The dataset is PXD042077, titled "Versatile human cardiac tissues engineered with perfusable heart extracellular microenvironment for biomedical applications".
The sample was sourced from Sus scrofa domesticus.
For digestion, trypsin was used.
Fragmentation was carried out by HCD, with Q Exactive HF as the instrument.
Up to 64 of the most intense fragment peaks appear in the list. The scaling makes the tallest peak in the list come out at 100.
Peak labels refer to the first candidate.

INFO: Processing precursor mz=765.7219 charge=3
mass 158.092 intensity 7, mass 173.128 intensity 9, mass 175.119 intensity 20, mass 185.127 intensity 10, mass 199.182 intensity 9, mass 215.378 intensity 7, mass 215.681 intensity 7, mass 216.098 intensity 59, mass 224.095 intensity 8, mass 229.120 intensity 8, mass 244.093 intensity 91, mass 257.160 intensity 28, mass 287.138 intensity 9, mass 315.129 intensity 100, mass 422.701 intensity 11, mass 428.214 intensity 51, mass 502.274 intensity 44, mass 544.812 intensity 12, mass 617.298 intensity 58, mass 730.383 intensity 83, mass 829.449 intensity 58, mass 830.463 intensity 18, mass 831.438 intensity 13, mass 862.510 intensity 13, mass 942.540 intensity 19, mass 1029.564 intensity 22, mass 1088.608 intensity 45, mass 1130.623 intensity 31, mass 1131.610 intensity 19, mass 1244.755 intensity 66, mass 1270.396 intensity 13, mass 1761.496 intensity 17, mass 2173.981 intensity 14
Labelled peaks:
175.119 y1
502.274 y4
617.298 y5
730.383 y6
829.449 y7
942.540 y8
1029.564 y9
1130.623 y10
244.093 b2
315.129 b3
428.214 b4
158.092 y1-17
216.098 a2
287.138 a3
185.127 internal AI
229.120 internal ID
Candidate: (cam)-DAAIIDSTSSFTSLVLDNVNR - fair
Precursor neutral mass: 2294.144 Da